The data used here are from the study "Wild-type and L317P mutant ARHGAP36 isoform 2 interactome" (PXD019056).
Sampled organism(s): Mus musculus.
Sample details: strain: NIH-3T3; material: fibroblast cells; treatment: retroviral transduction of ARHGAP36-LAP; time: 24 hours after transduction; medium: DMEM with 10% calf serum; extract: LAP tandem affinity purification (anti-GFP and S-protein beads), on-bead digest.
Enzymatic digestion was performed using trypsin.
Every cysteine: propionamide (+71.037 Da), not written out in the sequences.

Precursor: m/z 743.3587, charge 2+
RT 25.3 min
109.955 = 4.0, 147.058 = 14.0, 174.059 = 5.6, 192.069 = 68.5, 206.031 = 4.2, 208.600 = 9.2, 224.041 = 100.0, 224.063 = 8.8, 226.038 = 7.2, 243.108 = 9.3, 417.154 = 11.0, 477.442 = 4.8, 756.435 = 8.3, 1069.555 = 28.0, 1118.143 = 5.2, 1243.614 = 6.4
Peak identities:
756.435,y(7)
1069.555,y(10) +PTD
1243.614,y(11) +C
243.108,b(2) +NQ
417.154,b(3) +C
Peptide call: NQCPTDTVNPVAR
Assignment confidence: 90%
Competing matches: none
Modifications: only the fixed ones
Calculated monoisotopic mass: 1484.7042 Da
Precursor mass error: -0.9 ppm
Backbone bonds with an ion: 3 of 12
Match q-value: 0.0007
Protein match: Growth factor receptor-bound protein 10 (Grb10, Q60760)
Taxon: Mus musculus
Neutral mass: 1484.703 Da
Order not shown by the fragments: N1-Q2, P4-D6, T7-R13